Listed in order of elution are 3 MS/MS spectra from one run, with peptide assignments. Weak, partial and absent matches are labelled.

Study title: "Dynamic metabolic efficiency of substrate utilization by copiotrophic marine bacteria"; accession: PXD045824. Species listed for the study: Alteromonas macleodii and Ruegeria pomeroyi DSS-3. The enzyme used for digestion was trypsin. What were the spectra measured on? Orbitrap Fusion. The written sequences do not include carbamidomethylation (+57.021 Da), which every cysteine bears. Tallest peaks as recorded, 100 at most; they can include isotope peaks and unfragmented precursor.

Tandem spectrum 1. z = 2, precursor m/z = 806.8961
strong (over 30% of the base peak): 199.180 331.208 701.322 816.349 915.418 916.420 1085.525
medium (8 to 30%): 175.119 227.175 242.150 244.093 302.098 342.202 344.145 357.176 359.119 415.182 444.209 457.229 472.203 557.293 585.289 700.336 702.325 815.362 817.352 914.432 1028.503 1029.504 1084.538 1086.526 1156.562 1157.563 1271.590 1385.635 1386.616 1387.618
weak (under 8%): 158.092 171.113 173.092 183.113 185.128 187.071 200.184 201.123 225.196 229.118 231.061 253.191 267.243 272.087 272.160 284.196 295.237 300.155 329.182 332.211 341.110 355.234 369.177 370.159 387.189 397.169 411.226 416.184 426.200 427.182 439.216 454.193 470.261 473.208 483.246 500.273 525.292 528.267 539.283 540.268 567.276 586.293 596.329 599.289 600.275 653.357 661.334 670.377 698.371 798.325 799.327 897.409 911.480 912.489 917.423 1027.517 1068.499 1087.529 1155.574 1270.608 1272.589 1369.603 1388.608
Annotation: 175.119 (y_1 +R), 331.208 (y_3 +GV), 600.275 (y_6 +N[Ammonia-loss]GD), 701.322 (y_7 +T), 816.349 (y_8 +D), 915.418 (y_9 +V), 1028.503 (y_10 +I), 1085.525 (y_11 +G), 1156.562 (y_12 +A), 1271.590 (y_13 +D), 1386.616 (y_14 +D), 227.175 (b_2 +LL), 342.202 (b_3 +D), 457.229 (b_4 +D), 528.267 (b_5 +A), 585.289 (b_6 +G), 698.371 (b_7 +I), 158.092 (y_1-17), 799.327 (y_8-17), 897.409 (y_9-18), 1068.499 (y_11-17), 439.216 (b_4-18), 567.276 (b_6-18), 199.180 (a_2), 500.273 (a_5), 557.293 (a_6), 670.377 (a_7), 171.113 (internal GI), 187.071 (internal DA), 201.123 (internal LD-28), 229.118 (internal LD), 231.061 (internal DD), 242.150 (internal AGI), 244.093 (internal DAG), 302.098 (internal DDA), 344.145 (internal LDD), 357.176 (internal DAGI), 359.119 (internal DDAG), 415.182 (internal LDDA), 200.184 (a_2 13C), 332.211 (y_3 13C), 416.184 (internal LDDA 13C), 586.293 (b_6 13C), 702.325 (y_7 13C), 817.352 (y_8 13C), 916.420 (y_9 13C), 917.423 (y_9 13C2), 1029.504 (y_10 13C), 1086.526 (y_11 13C), 1087.529 (y_11 13C2), 1157.563 (y_12 13C), 1272.589 (y_13 13C), 1387.618 (y_14 13C)
Putative peptide: LLDDAGIVDTN[Ammonia-loss]GDGVR
Conf.: leaning

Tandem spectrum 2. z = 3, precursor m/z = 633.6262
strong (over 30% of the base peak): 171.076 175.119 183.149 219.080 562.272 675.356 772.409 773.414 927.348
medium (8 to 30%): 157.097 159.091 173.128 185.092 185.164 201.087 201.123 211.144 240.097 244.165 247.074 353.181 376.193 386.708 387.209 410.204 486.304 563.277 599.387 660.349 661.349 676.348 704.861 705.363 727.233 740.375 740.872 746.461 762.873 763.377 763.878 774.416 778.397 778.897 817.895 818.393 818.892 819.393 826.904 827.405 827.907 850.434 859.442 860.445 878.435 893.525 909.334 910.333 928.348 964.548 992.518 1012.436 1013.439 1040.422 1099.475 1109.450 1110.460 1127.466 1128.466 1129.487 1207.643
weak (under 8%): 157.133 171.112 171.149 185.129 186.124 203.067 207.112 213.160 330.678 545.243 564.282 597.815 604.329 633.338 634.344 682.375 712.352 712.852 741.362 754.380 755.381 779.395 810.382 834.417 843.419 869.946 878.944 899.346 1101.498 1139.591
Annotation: 175.119 (y_1 +R), 376.193 (y_3 +SN), 562.272 (y_4 +W), 675.356 (y_5 +L), 772.409 (y_6 +P), 386.708 (y_6(2+)), 859.442 (y_7 +S), 712.352 (y_12(2+)), 762.873 (y_13(2+) +T), 826.904 (y_14(2+) +Q), 247.074 (b_2 +DM), 727.233 (b_6), 927.348 (b_8 +LS), 1040.422 (b_9 +L), 1127.466 (b_10 +S), 545.243 (y_4-17), 755.381 (y_6-17), 817.895 (y_14-18(2+)), 818.393 (y_14-17(2+)), 909.334 (b_8-18), 1109.450 (b_10-18), 219.080 (a_2), 1012.436 (a_9), 1099.475 (a_10), 157.097 (internal SP-28), 173.128 (internal LS-28), 183.149 (internal PL-28), 185.092 (internal SP), 201.123 (internal LS), 211.144 (internal PL), 159.091 (immonium W), 387.209 (y_6(2+) 13C), 563.277 (y_4 13C), 564.282 (y_4 13C2), 712.852 (y_12(2+) 13C), 763.377 (y_13(2+) 13C), 763.878 (y_13(2+) 13C2), 773.414 (y_6 13C), 774.416 (y_6 13C2), 818.892 (y_14-17(2+) 13C), 819.393 (y_14-17(2+) 13C2), 827.405 (y_14(2+) 13C), 827.907 (y_14(2+) 13C2), 860.445 (y_7 13C), 910.333 (b_8-18 13C), 928.348 (b_8 13C), 1013.439 (a_9 13C), 1110.460 (b_10-18 13C), 1128.466 (b_10 13C)
Putative peptide: DMQTNDLSLSPLWSNR with a sodium ion in place of a proton (+21.982 Da) (unlocalised)
Conf.: fairly confident

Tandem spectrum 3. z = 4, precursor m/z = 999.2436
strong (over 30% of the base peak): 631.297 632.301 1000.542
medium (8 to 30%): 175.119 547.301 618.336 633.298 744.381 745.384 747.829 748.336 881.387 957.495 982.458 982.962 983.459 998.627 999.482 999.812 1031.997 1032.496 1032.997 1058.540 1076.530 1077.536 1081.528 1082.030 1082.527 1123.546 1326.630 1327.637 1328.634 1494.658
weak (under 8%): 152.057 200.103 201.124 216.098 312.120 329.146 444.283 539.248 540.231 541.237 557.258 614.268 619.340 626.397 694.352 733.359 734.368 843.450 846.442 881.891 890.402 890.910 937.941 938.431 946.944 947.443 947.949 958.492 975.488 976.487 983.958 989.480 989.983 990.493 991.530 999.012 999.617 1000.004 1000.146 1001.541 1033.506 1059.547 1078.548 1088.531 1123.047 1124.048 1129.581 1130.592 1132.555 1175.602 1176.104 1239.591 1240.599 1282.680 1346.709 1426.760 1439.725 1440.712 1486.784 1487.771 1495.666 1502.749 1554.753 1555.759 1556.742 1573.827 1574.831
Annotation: 175.119 (y_1 +R), 631.297 (y_5), 744.381 (y_6 +I), 843.450 (y_7 +V), 957.495 (y_8 +N), 1058.540 (y_9 +T), 1129.581 (y_10 +A), 1502.749 (y_14), 694.352 (b_7), 1494.658 (b_14), 747.829 (b_14(2+)), 890.402 (b_17(2+) +PST), 946.944 (b_18(2+) +L), 982.458 (b_19(2+) +A), 1031.997 (b_20(2+) +V), 1081.528 (b_21(2+) +V), 614.268 (y_5-17), 539.248 (b_11-18(2+)), 881.387 (b_17-18(2+)), 937.941 (b_18-18(2+)), 938.431 (b_18-17(2+)), 1123.047 (b_22-18(2+)), 200.103 (internal AQ), 201.124 (internal VT), 216.098 (internal NT), 632.301 (y_5 13C), 745.384 (y_6 13C), 748.336 (b_14(2+) 13C), 881.891 (b_17-18(2+) 13C), 890.910 (b_17(2+) 13C), 947.443 (b_18(2+) 13C), 947.949 (b_18(2+) 13C2), 958.492 (y_8 13C), 982.962 (b_19(2+) 13C), 983.459 (b_19(2+) 13C2), 983.958 (b_19(2+) 13C3), 1032.496 (b_20(2+) 13C), 1032.997 (b_20(2+) 13C2), 1033.506 (b_20(2+) 13C3), 1059.547 (y_9 13C), 1082.030 (b_21(2+) 13C), 1082.527 (b_21(2+) 13C2), 1123.546 (b_22-18(2+) 13C), 1124.048 (b_22-18(2+) 13C2), 1130.592 (y_10 13C), 1495.666 (b_14 13C)
Putative peptide: LASHGLDQGTDHFDPSTLAVVTIDTGNTATNVIPAQCR at M+1
Conf.: confident